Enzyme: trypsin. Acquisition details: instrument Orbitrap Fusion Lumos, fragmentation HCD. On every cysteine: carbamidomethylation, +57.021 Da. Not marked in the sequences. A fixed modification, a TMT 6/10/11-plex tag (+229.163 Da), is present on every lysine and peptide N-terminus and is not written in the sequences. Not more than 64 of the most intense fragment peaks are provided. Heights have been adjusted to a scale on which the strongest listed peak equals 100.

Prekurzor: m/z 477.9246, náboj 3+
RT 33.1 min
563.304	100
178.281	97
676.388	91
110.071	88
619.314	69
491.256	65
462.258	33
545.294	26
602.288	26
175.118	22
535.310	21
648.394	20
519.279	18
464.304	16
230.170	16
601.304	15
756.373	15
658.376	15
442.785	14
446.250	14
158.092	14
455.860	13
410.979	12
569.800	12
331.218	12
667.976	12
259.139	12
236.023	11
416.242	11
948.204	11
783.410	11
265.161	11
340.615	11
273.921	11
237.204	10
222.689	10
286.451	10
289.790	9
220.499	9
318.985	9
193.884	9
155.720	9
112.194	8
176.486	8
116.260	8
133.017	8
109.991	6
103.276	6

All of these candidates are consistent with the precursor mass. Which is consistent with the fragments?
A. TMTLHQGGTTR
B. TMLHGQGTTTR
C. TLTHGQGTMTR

Candidate A. Matched b and y ions: 8 for A, 3 for B and 2 for C.

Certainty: very strong, 99%
Fragment ions:
110.07,Imm-H
158.09,y1-NH3
175.12,y1
230.17,tag ion
259.14,y2-NH3
331.22,b1
462.26,b2
491.26,y5
535.31,a3
545.29,b3-H2O
563.30,b3
569.80,b9-H2O 2+
601.30,y6-H2O
602.29,y6-NH3
619.31,y6
648.39,a4
658.38,b4-H2O
676.39,b4
756.37,y7